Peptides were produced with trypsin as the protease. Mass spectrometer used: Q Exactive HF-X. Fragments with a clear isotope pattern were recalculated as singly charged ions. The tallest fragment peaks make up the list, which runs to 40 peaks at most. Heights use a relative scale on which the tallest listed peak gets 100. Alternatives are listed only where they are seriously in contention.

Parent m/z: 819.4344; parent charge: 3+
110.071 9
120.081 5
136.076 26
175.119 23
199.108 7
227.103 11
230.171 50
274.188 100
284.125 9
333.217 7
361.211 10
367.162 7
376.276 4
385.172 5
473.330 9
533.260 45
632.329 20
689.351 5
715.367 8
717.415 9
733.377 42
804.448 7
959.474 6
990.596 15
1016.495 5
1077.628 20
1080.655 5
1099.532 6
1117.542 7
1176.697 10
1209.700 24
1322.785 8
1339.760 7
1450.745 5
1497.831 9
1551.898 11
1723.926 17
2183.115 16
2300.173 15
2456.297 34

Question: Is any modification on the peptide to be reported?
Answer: Yes, record a TMT 6/10/11-plex tag on the N-terminus and a TMT 6/10/11-plex tag on K15.

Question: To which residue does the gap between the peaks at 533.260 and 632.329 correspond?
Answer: Gap: 99.069 | Match: valine (V) | Residue mass: 99.068

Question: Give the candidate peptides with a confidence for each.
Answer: (tmt)-MGDVTPEGTYVSPFK(tmt)DVR (99%)

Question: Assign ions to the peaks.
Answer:
m/z 175.119: y1
m/z 274.188: y2
m/z 990.596: y6
m/z 1077.628: y7
m/z 1176.697: y8
m/z 1339.760: y9
m/z 1497.831: y11
m/z 1723.926: y13
m/z 361.211: b1
m/z 533.260: b3
m/z 632.329: b4
m/z 733.377: b5
m/z 959.474: b7
m/z 1016.495: b8
m/z 1117.542: b9
m/z 2183.115: b16
m/z 715.367: b5-H2O
m/z 1099.532: b9-H2O
m/z 333.217: a1
m/z 2456.297: parent
m/z 199.108: internal TP
m/z 227.103: internal PE
m/z 284.125: internal PEG
m/z 385.172: internal TPEG
m/z 717.415: internal PFK(tmt)D
m/z 120.081: imm. F
m/z 136.076: imm. Y
m/z 230.171: whole tag